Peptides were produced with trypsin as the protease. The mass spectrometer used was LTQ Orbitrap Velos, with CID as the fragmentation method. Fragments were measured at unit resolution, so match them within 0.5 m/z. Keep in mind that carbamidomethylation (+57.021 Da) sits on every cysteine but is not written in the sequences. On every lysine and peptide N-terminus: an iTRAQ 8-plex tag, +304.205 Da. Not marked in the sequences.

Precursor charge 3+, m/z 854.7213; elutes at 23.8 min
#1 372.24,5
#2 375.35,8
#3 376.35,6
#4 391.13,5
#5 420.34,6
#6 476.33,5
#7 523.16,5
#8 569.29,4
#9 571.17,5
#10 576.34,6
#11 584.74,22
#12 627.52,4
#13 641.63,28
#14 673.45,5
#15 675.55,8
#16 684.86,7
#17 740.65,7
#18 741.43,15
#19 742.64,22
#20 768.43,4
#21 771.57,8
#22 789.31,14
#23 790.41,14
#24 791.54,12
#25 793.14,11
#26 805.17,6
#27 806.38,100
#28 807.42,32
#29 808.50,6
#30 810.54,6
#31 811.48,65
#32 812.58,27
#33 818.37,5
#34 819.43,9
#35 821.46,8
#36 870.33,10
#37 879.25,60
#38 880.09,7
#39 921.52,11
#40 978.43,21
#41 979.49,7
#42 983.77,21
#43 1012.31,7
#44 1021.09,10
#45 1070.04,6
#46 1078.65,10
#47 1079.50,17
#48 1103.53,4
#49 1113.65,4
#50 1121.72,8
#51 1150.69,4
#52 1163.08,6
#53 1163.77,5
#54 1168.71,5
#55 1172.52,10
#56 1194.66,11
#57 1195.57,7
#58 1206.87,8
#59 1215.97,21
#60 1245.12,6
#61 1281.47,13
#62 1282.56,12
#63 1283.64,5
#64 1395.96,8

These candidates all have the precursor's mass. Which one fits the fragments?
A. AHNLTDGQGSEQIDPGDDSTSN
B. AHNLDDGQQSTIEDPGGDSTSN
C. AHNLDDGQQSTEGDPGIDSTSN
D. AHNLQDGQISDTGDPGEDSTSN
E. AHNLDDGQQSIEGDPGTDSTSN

D

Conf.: secure, 99%
Ion assignments:
| m/z | ion |
|---|---|
| 391.13 | y4-NH3 |
| 523.16 | y5 |
| 584.74 | b8^2 |
| 627.52 | b3 |
| 641.63 | b9^2 |
| 740.65 | b4 |
| 742.64 | b11^2 |
| 789.31 | y8-NH3 |
| 793.14 | b12^2 |
| 806.38 | y8 |
| 807.42 | y8+i |
| 821.46 | b13^2 |
| 870.33 | b14-H2O^2 or b14-NH3^2 |
| 879.25 | b14^2 |
| 921.52 | y9 |
| 978.43 | y10 |
| 979.49 | y10+i |
| 983.77 | b6 |
| 1079.50 | y11 |
| 1121.72 | b19^2 |
| 1150.69 | b8-H2O |
| 1168.71 | b8 |
| 1172.52 | b20^2 |
| 1194.66 | y12 |
| 1195.57 | y12+i |
| 1206.87 | b21-H2O^2 |
| 1215.97 | b21^2 |
| 1281.47 | y13 |
| 1282.56 | y13+i |